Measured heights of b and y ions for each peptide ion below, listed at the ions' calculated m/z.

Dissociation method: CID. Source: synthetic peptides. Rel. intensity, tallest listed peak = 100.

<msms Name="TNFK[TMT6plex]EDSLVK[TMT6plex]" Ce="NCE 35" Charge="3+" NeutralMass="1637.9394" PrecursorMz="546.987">
<mz>216.098 338.234 360.716 363.166 376.276 395.747 425.237 460.269 475.344 482.750 526.267 582.809 588.428 632.343 638.897 675.460 712.432 720.424 790.487 849.467 919.530 964.494</mz>
<rel>3 2 6 4 78 1 11 1 100 33 32 53 23 46 6 20 19 3 9 2 3 2</rel>
<annotation>"b2" "y4++" "b4++" "b3" "y1" "y5++" "b5++" "y6++" "y2" "b6++" "b7++" "b8++" "y3" "b9++" "y7++" "y4" "y8++" "b4" "y5" "b5" "y6" "b6"</annotation>
</msms>

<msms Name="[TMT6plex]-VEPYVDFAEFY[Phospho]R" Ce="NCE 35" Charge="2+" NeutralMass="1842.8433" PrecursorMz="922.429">
<mz>329.239 418.149 456.686 458.281 555.334 563.734 565.217 645.266 694.260 718.397 758.313 765.297 817.466 912.365 932.493 1027.392 1079.561 1126.460 1150.598 1279.641 1289.524 1386.577 1426.709 1515.619 1669.739</mz>
<rel>22 3 2 76 3 2 20 3 8 15 6 15 29 100 91 31 15 15 16 29 15 91 10 5 11</rel>
<annotation>"b1" "y2" "y6++" "b2" "b3" "y8++" "y3" "y9++" "y4" "b4" "y11++" "y5" "b5" "y6" "b6" "y7" "b7" "y8" "b8" "b9" "y9" "y10" "b10" "y11" "b11"</annotation>
</msms>

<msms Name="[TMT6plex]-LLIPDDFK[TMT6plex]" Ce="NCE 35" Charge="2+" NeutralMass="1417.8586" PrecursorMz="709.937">
<mz>343.254 376.276 425.729 456.338 523.344 569.422 638.371 666.475 753.398 781.502 850.451 896.529 963.535 1043.597 1076.619</mz>
<rel>20 4 2 67 54 89 45 2 11 27 100 24 7 1 9</rel>
<annotation>"b1" "y1" "y5++" "b2" "y2" "b3" "y3" "b4" "y4" "b5" "y5" "b6" "y6" "b7" "y7"</annotation>
</msms>

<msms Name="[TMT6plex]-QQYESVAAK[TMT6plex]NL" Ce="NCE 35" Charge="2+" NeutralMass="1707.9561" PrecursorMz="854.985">
<mz>358.229 466.292 486.287 603.403 649.351 674.440 676.375 732.417 745.477 778.393 789.438 844.545 865.425 931.577 964.494 1035.531 1060.620 1106.568 1223.683 1351.742</mz>
<rel>25 2 22 24 21 38 2 93 52 47 100 8 20 43 33 32 32 27 27 23</rel>
<annotation>"b1" "y7++" "b2" "y3" "b3" "y4" "y10++" "b9++" "y5" "b4" "b10++" "y6" "b5" "y7" "b6" "b7" "y8" "b8" "y9" "y10"</annotation>
</msms>

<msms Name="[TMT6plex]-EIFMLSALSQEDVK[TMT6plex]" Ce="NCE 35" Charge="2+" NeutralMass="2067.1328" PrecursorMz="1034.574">
<mz>359.213 376.276 472.297 475.344 590.371 603.332 619.365 719.414 750.406 847.472 863.490 934.504 950.522 1021.559 1047.588 1118.625 1134.643 1205.657 1221.675 1318.742 1349.734 1449.782 1478.776 1593.803 1596.850 1692.872 1709.935</mz>
<rel>29 26 36 86 23 2 64 21 90 21 85 99 53 10 47 47 64 100 20 47 7 30 14 55 33 19 13</rel>
<annotation>"b1" "y1" "b2" "y2" "y3" "y9++" "b3" "y4" "b4" "y5" "b5" "y6" "b6" "b7" "y7" "y8" "b8" "y9" "b9" "y10" "b10" "y11" "b11" "b12" "y12" "b13" "y13"</annotation>
</msms>